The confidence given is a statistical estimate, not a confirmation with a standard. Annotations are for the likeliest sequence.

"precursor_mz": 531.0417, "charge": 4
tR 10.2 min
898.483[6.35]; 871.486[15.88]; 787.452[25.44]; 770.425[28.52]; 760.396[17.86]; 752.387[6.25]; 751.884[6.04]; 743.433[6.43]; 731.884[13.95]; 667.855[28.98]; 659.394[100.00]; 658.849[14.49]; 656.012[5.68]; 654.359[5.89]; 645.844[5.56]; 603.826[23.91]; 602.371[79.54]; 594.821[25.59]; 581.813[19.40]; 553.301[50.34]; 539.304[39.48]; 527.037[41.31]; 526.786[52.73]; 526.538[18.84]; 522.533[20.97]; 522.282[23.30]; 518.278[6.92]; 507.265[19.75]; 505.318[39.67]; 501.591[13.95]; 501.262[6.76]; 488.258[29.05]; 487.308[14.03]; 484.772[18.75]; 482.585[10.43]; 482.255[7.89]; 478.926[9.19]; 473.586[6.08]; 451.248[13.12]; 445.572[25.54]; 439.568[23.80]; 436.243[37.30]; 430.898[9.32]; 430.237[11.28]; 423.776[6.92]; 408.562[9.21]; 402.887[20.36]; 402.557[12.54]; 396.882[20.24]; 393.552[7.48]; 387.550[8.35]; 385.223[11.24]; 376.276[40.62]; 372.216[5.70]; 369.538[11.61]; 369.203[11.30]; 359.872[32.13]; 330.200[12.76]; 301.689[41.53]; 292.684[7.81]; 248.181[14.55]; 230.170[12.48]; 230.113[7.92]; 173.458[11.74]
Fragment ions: {"y1 +K(tmt)": 376.276, "y2 +E": 505.318, "y3 +P": 602.371, "y3²⁺": 301.689, "y4 +G": 659.394, "y4²⁺": 330.200, "y5 +Q": 787.452, "b4²⁺": 372.216, "b5 +Q": 871.486, "b5²⁺": 436.243, "b6²⁺ +P": 484.772, "b7²⁺ +H": 553.301, "b7³⁺": 369.203, "b8²⁺ +T": 603.826, "b8³⁺": 402.887, "b9²⁺ +Q": 667.855, "b9³⁺": 445.572, "b10²⁺ +Q": 731.884, "b10³⁺": 488.258, "b11²⁺ +G": 760.396, "b11³⁺": 507.265, "y2-H2O": 487.308, "y3-H2O²⁺": 292.684, "y5-NH3": 770.425, "y5-H2O²⁺": 385.223, "y6-NH3": 898.483, "b8-H2O²⁺": 594.821, "b9-H2O²⁺": 658.849, "b11-NH3²⁺": 751.884, "prec-H2O⁴⁺": 526.538, "prec-NH3⁴⁺": 526.786, "TQ internal": 230.113, "intact tag": 230.170, "b7³⁺ M+1": 369.538, "prec-NH3⁴⁺ M+1": 527.037, "b11-NH3²⁺ M+1": 752.387}
Peptide call: (tmt)-REVEQPHTQQGPEK(tmt) - 0.99
PTMs: a TMT 6/10/11-plex tag on the N-terminus and a TMT 6/10/11-plex tag on K14; Molecular formula: C85[13C]8H151N25[15N]2O29; Calculated monoisotopic mass: 2120.1380 Da; Backbone bonds with an ion: 10 of 13

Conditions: Source species: Homo sapiens. Sample details: material: sperm from semen; clinical group: normal. Digestion protease: trypsin. Instrument: Orbitrap Fusion; fragmentation: HCD.